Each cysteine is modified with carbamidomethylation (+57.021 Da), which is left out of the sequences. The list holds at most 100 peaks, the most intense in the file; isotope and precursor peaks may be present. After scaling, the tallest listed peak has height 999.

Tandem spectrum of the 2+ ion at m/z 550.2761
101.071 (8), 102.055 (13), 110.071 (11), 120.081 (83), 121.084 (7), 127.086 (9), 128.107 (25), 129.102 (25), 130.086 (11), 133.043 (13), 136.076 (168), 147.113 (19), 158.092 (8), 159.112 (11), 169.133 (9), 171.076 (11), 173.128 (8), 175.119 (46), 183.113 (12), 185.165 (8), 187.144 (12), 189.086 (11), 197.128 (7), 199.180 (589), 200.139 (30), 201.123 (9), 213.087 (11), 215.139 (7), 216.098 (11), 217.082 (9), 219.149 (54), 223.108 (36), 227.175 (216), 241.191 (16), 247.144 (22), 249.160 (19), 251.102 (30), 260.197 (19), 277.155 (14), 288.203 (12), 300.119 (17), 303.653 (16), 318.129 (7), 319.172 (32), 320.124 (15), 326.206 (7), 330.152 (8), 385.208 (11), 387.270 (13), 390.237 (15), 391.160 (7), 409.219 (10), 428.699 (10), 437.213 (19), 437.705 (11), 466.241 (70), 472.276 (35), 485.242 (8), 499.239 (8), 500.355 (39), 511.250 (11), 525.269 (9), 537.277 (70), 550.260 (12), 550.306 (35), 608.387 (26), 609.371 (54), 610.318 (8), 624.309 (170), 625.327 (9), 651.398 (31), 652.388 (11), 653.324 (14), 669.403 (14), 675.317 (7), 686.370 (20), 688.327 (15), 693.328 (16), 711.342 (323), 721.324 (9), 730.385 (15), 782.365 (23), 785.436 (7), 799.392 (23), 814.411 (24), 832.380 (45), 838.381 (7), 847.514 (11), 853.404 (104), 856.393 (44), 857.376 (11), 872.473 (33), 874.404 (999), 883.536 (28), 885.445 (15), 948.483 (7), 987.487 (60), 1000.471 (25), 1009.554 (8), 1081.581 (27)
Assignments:
175.119: y1
288.203: y2
653.324: y5
782.365: y6
853.404: y7
1000.471: y8
247.144: b2
158.092: y1-NH3
219.149: a2
102.055: imm E
120.081: imm F
136.076: imm Y
121.084: imm F 13C
Call: VFAESDYLR
How sure: 80%
Close rivals: other - 20%
Measured neutral mass: 1098.538 Da

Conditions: Sample: Nicotiana benthamiana. Sample conditions: material: leaf nuclear fractions and isolated Cajal bodies; extract: fluorescence-activated sorted nuclei and particles, crosslink reversed; method: label-free, Orbitrap Exploris 480, top20 HCD; pooled peak list. Proteins were proteolysed with trypsin. The peak lists were processed by MaxQuant, which moves fragments of known charge to their 1+ m/z.